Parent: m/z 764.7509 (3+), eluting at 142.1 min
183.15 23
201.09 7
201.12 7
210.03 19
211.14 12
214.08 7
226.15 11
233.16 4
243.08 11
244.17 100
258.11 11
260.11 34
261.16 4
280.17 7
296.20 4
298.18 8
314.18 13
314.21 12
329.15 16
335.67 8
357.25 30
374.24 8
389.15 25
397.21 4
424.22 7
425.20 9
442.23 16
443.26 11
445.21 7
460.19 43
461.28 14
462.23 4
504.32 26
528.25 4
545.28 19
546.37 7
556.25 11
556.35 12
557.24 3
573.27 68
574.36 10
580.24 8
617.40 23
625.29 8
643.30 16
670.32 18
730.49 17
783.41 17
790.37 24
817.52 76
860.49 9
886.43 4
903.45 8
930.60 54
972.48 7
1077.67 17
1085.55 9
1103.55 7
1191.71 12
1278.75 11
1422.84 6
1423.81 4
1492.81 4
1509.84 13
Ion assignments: 244.17: y2 | 817.52: y7 | 573.27: b5 | 930.60: y8 | 460.19: b4 | 260.11: b2 | 357.25: y3 | 504.32: y4 | 389.15: b3 | 617.40: y5 | 183.15: LP-CO internal | 545.28: a5 | 670.32: b6 | 730.49: y6 | 783.41: b7 | 1077.67: y9 | 329.15: QEA internal | 442.23: QEAL internal | 461.28: FLSI internal | 1509.84: y14 | 314.21: LSI internal | 211.14: LP internal | 1191.71: y10 | 1278.75: y11 | 258.11: QE internal | 556.25: b5-NH3 | 243.08: b2-NH3 | 226.15: y2-H2O | 860.49: y16(2+) | 298.18: PIS internal | 374.24: ILF internal | 201.12: IS internal | 201.09: EA internal | 280.17: PIS-H2O internal | 233.16: FL-CO internal | 1492.81: y14-NH3 | 462.23: SNFL internal | 296.20: LSI-H2O internal | 261.16: FL internal
Best match: MQEALPISGSSNFLSILFLPK [0.99]
PTMs: none | Calculated mass: 2291.2235 Da | Explained intensity: 78% | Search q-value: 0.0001 | Stretches of unproven order: M1-Q2, S8-S10, P20-K21

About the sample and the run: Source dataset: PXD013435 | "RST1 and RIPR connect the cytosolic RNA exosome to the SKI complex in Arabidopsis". Sampled organism(s): Arabidopsis thaliana. Recorded for this sample: strain: Col-0; material: flower buds. The digestion used trypsin. What were the spectra measured on? Q Exactive.